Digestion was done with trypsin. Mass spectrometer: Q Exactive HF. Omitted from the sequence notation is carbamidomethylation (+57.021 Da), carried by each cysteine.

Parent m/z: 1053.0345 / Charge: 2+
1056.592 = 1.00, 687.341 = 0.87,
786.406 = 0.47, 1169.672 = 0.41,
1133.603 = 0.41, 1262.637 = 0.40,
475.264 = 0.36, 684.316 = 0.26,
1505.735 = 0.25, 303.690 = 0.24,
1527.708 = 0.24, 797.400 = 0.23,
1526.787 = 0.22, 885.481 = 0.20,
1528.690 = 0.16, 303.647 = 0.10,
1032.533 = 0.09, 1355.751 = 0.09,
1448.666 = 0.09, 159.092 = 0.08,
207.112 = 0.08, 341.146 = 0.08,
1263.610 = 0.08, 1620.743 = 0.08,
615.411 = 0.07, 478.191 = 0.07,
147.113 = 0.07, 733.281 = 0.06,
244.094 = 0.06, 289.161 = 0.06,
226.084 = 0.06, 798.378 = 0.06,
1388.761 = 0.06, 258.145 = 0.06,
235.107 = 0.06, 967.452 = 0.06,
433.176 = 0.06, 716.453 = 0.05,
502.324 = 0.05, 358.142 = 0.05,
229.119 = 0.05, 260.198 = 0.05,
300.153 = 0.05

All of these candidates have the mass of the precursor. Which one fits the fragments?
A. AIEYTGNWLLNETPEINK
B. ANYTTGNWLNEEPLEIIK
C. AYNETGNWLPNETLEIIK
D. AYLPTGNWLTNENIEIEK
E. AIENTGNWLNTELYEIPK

AYNETGNWLPNETLEIIK (C). Ion types: b and y; matched: 2 for A, 4 for B, 10 for C, 2 for D and 1 for E.

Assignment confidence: 0.99
Fragment ions: 147.11 y1+, 260.20 y2+, 502.32 y4+, 615.41 y5+, 716.45 y6+, 1056.59 y9+, 1169.67 y10+, 1355.75 y11+, 235.11 b2+, 478.19 b4+, 733.28 b7-NH3+, 207.11 a2+, 341.15 internal PNE, 684.32 internal PNETLE, 159.09 imm W